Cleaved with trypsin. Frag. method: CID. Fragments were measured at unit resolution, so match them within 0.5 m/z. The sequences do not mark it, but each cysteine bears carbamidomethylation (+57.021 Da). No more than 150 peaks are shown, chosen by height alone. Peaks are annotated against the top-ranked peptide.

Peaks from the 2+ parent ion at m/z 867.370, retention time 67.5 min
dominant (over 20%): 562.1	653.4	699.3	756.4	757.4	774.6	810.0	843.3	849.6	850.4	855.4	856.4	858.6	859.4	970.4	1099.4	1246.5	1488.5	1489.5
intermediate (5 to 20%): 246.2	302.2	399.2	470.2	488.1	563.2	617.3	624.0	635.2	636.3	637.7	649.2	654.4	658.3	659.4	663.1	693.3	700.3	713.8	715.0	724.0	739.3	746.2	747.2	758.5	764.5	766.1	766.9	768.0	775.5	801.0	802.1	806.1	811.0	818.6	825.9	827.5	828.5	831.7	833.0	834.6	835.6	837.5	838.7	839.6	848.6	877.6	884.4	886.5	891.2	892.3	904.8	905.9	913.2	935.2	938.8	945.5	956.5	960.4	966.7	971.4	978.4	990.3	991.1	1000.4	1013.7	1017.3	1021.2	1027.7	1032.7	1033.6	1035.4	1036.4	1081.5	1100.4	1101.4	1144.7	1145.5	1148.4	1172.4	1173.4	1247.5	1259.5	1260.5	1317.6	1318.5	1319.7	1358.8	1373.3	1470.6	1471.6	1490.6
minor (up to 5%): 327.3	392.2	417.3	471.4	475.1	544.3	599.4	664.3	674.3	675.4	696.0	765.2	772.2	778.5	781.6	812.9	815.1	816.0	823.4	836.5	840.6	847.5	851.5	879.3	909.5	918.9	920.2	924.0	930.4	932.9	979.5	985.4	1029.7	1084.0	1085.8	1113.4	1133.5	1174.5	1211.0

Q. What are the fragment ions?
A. 246.2 [y2]; 470.2 [b5-H2O]; 475.1 [y4]; 488.1 [b5]; 562.1 [y5]; 563.2 [y5 isotope]; 617.3 [b6-H2O]; 624.0 [y11++]; 635.2 [b6]; 636.3 [b6 isotope]; 659.4 [y12++]; 699.3 [y6]; 700.3 [y6 isotope]; 724.0 [y13++]; 746.2 [b7-H2O]; 756.4 [y7]; 757.4 [y7 isotope]; 774.6 [y14++]; 810.0 [y15++]; 855.4 [y8]; 856.4 [y8 isotope]; 858.6 [p-H2O++]; 879.3 [b8]; 960.4 [b9-H2O]; 970.4 [y9]; 971.4 [y9 isotope]; 978.4 [b9]; 979.5 [b9 isotope]; 1017.3 [b10-H2O]; 1035.4 [b10]; 1036.4 [b10 isotope]; 1081.5 [y10-H2O]; 1099.4 [y10]; 1100.4 [y10 isotope]; 1172.4 [b11]; 1173.4 [b11 isotope]; 1246.5 [y11]; 1247.5 [y11 isotope]; 1259.5 [b12]; 1317.6 [y12]; 1318.5 [y12 isotope]; 1470.6 [b14-H2O]; 1471.6 [b14-NH3]; 1488.5 [b14]; 1489.5 [b14 isotope]

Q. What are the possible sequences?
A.
1) DATEAFEDVGHSNDAR (99%)

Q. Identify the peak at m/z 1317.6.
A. That's y12 at m/z 1317.6, in other words the last 12 residues (AFEDVGHSNDAR), charge 1+.

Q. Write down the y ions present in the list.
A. y2, y4, y5, y6, y7, y8, y9, y10, y11, y12, y13, y14 and y15.

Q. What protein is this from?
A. Cytochrome b5 (CGI_10015463, K1QK18), residues 52 to 67; the same sequence is also encoded elsewhere (other genes: 1).

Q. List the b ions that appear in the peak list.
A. b5, b6, b8, b9, b10, b11, b12 and b14.